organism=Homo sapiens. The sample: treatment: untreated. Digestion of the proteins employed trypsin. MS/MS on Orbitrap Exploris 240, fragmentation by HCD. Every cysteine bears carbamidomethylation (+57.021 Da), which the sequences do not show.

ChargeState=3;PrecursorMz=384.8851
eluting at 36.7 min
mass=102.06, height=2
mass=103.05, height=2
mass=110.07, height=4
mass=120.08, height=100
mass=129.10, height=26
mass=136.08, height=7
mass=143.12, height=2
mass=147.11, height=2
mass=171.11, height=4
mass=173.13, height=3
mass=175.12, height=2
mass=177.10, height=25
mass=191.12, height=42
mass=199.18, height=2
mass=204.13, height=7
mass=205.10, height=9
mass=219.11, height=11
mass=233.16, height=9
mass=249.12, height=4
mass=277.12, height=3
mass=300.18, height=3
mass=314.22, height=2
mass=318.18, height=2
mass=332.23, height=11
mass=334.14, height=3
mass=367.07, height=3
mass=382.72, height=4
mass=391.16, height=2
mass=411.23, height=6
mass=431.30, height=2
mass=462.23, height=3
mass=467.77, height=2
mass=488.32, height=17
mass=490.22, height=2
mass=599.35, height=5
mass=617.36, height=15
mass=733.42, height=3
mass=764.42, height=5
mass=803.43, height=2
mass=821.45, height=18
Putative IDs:
* AFIGFEGVKGK | almost certain, 99%
Elemental formula: C55H85N13O14
Theoretical neutral mass: 1151.6339 Da
Mass error: -0.4 ppm
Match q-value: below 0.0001
Precursor neutral mass: 1151.633 Da
Order not fixed by the main ion series: A1-F2
Explained peaks: [(120.08, "immonium F"), (191.12, "a2"), (129.10, "y1-18"), (177.10, "int(GF-28)"), (821.45, "y8"), (488.32, "y5"), (617.36, "y6"), (219.11, "b2"), (332.23, "y3"), (205.10, "int(GF)"), (204.13, "y2"), (411.23, "y8^2"), (599.35, "y6-18"), (764.42, "y7"), (382.72, "y7^2"), (171.11, "int(IG)"), (249.12, "int(FE-28)"), (300.18, "y6-18^2"), (334.14, "int(GFE)"), (277.12, "int(FE)"), (391.16, "int(GFEG)"), (143.12, "int(IG-28)"), (314.22, "y3-18"), (147.11, "y1"), (102.06, "immonium E"), (803.43, "y8-18"), (431.30, "y4"), (318.18, "int(FIG)"), (467.77, "y9^2")]